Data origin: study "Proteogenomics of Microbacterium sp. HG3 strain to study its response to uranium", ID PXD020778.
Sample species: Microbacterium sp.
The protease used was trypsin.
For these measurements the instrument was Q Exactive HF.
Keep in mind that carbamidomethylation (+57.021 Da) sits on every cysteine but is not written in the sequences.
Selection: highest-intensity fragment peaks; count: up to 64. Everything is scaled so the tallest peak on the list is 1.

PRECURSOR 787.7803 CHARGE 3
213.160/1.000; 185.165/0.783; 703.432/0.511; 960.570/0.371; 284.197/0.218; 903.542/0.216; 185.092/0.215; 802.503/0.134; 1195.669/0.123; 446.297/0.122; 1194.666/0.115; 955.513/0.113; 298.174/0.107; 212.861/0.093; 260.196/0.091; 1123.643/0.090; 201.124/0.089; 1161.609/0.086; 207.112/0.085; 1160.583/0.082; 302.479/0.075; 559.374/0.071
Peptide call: VLAPLTEKESVAYGTVGSLSVLK (confidence 70%) / VLAPLTDKETVAYGTVGSLSVLK (confidence 25%)
Interpreted peaks for the first candidate: 213.16 -> b2; 185.17 -> a2; 703.43 -> y7; 960.57 -> y10; 284.20 -> b3; 903.54 -> y9; 802.50 -> y8; 1195.67 -> y12 13C; 446.30 -> y4; 1194.67 -> y12; 260.20 -> y2; 1123.64 -> y11; 201.12 -> int(TV); 559.37 -> y5